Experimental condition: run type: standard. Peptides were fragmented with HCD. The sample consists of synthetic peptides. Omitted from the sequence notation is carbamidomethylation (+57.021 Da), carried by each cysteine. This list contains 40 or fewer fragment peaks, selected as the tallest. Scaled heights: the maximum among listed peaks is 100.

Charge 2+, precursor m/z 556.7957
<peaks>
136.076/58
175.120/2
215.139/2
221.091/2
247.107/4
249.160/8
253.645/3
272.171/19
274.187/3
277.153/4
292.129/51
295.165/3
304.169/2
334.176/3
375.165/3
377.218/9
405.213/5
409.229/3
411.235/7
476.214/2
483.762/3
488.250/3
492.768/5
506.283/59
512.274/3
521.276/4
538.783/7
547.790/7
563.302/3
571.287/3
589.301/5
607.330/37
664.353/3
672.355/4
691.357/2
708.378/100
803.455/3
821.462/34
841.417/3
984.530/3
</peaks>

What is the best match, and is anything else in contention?
AGYLTTPHPR
Probability correct: 0.99

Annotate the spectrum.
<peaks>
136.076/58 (immonium Y)
175.120/2 (y1)
215.139/2 (int LT)
221.091/2 (int GY)
247.107/4 (none)
249.160/8 (int YL-CO)
253.645/3 (none)
272.171/19 (y2)
274.187/3 (none)
277.153/4 (int YL)
292.129/51 (b3)
295.165/3 (y5-H2O^2+)
304.169/2 (y5^2+)
334.176/3 (int GYL)
375.165/3 (none)
377.218/9 (a4)
405.213/5 (b4)
409.229/3 (y3)
411.235/7 (y7^2+)
476.214/2 (none)
483.762/3 (y8-H2O^2+)
488.250/3 (b5-H2O)
492.768/5 (y8^2+)
506.283/59 (y4)
512.274/3 (y9-H2O^2+)
521.276/4 (y9^2+)
538.783/7 (none)
547.790/7 (prec-H2O^2+)
563.302/3 (none)
571.287/3 (none)
589.301/5 (b6-H2O)
607.330/37 (y5)
664.353/3 (none)
672.355/4 (none)
691.357/2 (y6-NH3)
708.378/100 (y6)
803.455/3 (y7-H2O)
821.462/34 (y7)
841.417/3 (b8)
984.530/3 (y8)
</peaks>

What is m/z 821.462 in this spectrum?
Ion y7 is the peak at m/z 821.462: the last 7 residues (LTTPHPR), charge 1+.

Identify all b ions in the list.
b3, b4 and b8.

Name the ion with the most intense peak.
The annotation at m/z 708.378 is y6, which stands for the last 6 residues (TTPHPR), charge 1+.